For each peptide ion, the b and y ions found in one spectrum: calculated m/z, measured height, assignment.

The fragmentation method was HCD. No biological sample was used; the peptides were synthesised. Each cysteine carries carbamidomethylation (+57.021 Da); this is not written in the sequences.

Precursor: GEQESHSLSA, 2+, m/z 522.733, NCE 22
177.087|88%[y2]  187.071|29%[b2]
315.130|9%[b3]  429.701|43%[y8(2+)]
434.693|13%[b8(2+)]  444.173|6%[b4]
478.209|63%[b9(2+)]  601.294|12%[y6]
730.337|24%[y7]  755.295|7%[b7]
858.395|25%[y8]  868.380|100%[b8]
955.412|10%[b9]

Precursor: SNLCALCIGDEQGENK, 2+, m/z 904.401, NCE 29
147.113|5%[y1]  202.082|68%[b2]
261.156|18%[y2]  315.166|35%[b3]
390.198|4%[y3]  447.220|28%[y4]
475.197|10%[b4]  546.234|23%[b5]
575.278|15%[y5]  659.318|13%[b6]
704.321|26%[y6]  819.348|18%[y7]
876.369|100%[y8]  932.433|4%[b8]
989.454|45%[y9]  1149.484|80%[y10]
1262.568|47%[y11]  1333.605|41%[y12]
1493.636|21%[y13]  1606.720|1%[y14]

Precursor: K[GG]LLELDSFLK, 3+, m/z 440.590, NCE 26
147.113|22%[y1]  260.197|12%[y2]
356.229|68%[b2]  361.708|19%[y6(2+)]
469.313|40%[b3]  494.297|41%[y4]
598.356|56%[b4]  609.324|100%[y5]
711.440|10%[b5]  722.408|78%[y6]
851.451|71%[y7]  964.535|12%[y8]

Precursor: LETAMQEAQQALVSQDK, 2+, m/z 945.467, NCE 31
147.113|5%[y1]  243.134|34%[b2]
262.140|21%[y2]  344.182|22%[b3]
390.198|9%[y3]  415.219|13%[b4]
477.230|100%[y4]  546.259|6%[b5]
576.299|40%[y5]  674.318|5%[b6]
689.383|28%[y6]  760.420|30%[y7]
803.360|5%[b7]  874.398|4%[b8]
888.479|19%[y8]  1002.456|3%[b9]
1016.537|19%[y9]  1087.574|40%[y10]
1130.515|3%[b10]  1201.552|5%[b11]
1216.617|36%[y11]  1314.636|2%[b12]
1344.675|23%[y12]  1475.716|16%[y13]
1546.753|5%[y14]  1647.801|3%[y15]

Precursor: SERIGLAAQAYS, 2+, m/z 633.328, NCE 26
106.050|2%[y1]  217.082|2%[b2]
269.113|64%[y2]  340.150|9%[y3]
364.208|2%[b7(2+)]  373.183|5%[b3]
399.727|14%[b8(2+)]  463.756|74%[b9(2+)]
468.209|7%[y4]  486.267|4%[b4]
499.275|95%[b10(2+)]  539.246|3%[y5]
543.289|2%[b5]  580.807|12%[b11(2+)]
610.283|2%[y6]  656.373|13%[b6]
727.410|20%[b7]  798.447|23%[b8]
926.505|37%[b9]  997.543|100%[b10]
1049.574|1%[y10]  1160.606|1%[b11]

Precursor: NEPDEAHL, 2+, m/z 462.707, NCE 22
244.093|37%[b2]  269.161|1%[y2]
340.198|2%[y3]  341.164|20%[y6(2+)]
469.241|1%[y4]  584.267|3%[y5]
681.320|100%[y6]

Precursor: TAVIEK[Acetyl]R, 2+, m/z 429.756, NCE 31
173.092|64%[b2]  175.119|10%[y1]
272.160|12%[b3]  294.179|4%[y4(2+)]
343.713|1%[y5(2+)]  345.224|31%[y2]
474.267|52%[y3]  587.351|100%[y4]
686.420|90%[y5]  757.457|12%[y6]

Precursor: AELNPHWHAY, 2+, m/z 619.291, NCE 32
182.081|29%[y1]  201.087|100%[b2]
253.118|17%[y2]  314.171|23%[b3]
357.161|13%[y5(2+)]  390.177|35%[y3]
405.688|31%[y6(2+)]  428.214|7%[b4]
462.709|9%[y7(2+)]  493.236|16%[b8(2+)]
519.251|11%[y8(2+)]  525.267|2%[b5]
528.754|5%[b9(2+)]  576.257|34%[y4]
583.773|3%[y9(2+)]  662.326|6%[b6]
713.315|28%[y5]  810.368|78%[y6]
848.405|4%[b7]  924.411|12%[y7]
985.464|6%[b8]  1037.495|12%[y8]

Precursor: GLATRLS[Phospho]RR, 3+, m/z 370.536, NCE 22
171.113|8%[b2]  175.119|1%[y1]
434.729|14%[y6(2+)]  470.248|100%[y7(2+)]

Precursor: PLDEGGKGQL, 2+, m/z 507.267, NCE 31
132.102|5%[y1]  211.144|41%[b2]
260.160|1%[y2]  317.182|2%[y3]
326.171|26%[b3]  441.719|6%[b9(2+)]
445.277|10%[y4]  455.214|9%[b4]
458.740|2%[y9(2+)]  502.298|9%[y5]
512.235|1%[b5]  559.320|36%[y6]
569.257|4%[b6]  688.362|26%[y7]
697.352|5%[b7]  754.373|2%[b8]
803.389|100%[y8]  882.432|4%[b9]
916.473|43%[y9]